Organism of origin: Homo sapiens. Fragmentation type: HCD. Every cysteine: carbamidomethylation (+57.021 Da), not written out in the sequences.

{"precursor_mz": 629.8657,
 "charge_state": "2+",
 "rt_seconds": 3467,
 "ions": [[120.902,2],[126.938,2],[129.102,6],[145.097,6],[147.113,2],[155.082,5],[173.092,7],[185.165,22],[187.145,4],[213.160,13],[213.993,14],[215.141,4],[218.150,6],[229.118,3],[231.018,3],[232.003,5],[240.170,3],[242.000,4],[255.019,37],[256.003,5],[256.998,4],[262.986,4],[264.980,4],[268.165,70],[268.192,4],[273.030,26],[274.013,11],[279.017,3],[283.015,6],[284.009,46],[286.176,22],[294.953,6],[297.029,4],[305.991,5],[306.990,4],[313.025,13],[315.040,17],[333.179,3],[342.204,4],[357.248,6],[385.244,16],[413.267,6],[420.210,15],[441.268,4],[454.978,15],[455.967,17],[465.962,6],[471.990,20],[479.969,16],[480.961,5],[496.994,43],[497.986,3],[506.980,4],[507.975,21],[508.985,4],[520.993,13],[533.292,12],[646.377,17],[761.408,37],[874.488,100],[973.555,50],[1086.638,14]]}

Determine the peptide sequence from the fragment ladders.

At charge 2+, a precursor m/z of 629.8657 gives a neutral mass of 1257.717 Da.

y series, C-terminal residue first, counted from water plus a proton (19.018):
y1 147.113: +128.095 = K
y2 218.150: +71.037 = A
y3 333.179: +115.029 = D
y4 420.210: +87.031 = S
y5 533.292: +113.082 = L/I
y6 646.377: +113.085 = L/I
y7 761.408: +115.031 = D
y8 874.488: +113.080 = L/I
y9 973.555: +99.067 = V
y10 1086.638: +113.083 = L/I
Subtract the last y ion from the whole peptide (MH+): 172.09 = a gap consistent with A + T

b ladder (N-terminus first), start = proton (1.007):
b2 173.092: +172.085 = a gap consistent with A + T
b3 286.176: +113.084 = L/I
b4 385.244: +99.068 = V

From these steps alone: <172.085>LVLDLLSDAK. Mass does not tell L from I, so L stands for either.

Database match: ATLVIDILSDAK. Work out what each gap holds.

- AT: calculated 172.085, observed 172.085
Total: 1257.718 Da calculated, 1257.717 Da from the precursor.

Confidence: 99%
Peak annotations: y1-H2O (129.102), a2 (145.097), y1 (147.113), b2-H2O (155.082), b2 (173.092), internal LV-CO (185.165), internal TL-CO (187.145), internal LV (213.160), internal TL (215.141), y2 (218.150), internal ID (229.118), b3-H2O (268.165), b3 (286.176), y3 (333.179), internal IDI (342.204), a4 (357.248), b4 (385.244), y4 (420.210), internal LVID (441.268), y5 (533.292), y6 (646.377), y7 (761.408), y8 (874.488), y9 (973.555), y10 (1086.638)